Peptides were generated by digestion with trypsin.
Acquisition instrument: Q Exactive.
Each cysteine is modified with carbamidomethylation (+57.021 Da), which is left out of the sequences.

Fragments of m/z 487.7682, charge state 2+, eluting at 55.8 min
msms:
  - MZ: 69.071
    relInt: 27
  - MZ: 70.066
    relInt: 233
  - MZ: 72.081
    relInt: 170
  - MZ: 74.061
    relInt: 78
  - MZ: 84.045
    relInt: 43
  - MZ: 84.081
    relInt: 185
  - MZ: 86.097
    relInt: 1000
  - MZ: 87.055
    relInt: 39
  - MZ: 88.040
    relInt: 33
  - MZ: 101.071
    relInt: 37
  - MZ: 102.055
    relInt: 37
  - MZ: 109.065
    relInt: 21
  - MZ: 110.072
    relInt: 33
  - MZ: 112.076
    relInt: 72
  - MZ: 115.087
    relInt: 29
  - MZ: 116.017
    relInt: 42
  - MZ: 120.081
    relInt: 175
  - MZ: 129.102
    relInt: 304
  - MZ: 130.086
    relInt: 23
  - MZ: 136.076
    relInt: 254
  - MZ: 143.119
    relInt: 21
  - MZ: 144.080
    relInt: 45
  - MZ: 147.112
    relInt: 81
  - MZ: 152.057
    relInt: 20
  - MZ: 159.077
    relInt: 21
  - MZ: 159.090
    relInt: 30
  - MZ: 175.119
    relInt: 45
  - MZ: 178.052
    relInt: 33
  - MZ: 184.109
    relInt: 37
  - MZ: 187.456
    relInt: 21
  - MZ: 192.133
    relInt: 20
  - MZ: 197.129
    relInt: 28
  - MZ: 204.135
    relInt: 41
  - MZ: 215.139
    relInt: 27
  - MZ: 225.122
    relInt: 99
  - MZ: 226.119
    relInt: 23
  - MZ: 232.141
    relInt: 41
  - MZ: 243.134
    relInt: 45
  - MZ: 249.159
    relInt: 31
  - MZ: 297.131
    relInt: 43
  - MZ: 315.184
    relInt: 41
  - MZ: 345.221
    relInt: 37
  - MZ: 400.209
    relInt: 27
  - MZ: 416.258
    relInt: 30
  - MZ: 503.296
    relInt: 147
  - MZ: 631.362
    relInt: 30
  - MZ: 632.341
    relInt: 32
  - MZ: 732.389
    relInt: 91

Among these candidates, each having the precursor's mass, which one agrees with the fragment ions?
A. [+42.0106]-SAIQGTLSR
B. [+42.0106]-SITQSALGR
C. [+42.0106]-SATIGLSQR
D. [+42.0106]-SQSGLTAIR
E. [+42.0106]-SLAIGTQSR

The answer is B. Compare the matched b and y ions: 1 for A, 8 for B, 2 for C, 1 for D and 3 for E.

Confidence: very strong
Assigned peaks: 175.119: y(1), 232.141: y(2), 345.221: y(3), 416.258: y(4), 503.296: y(5), 631.362: y(6), 732.389: y(7), 243.134: b(2), 225.122: b(2)-H2O, 102.055: a(1), 215.139: a(2), 159.077: int(SA), 74.061: Imm-T, 84.045: Imm-Q-NH3, 86.097: Imm-L/I, 101.071: Imm-Q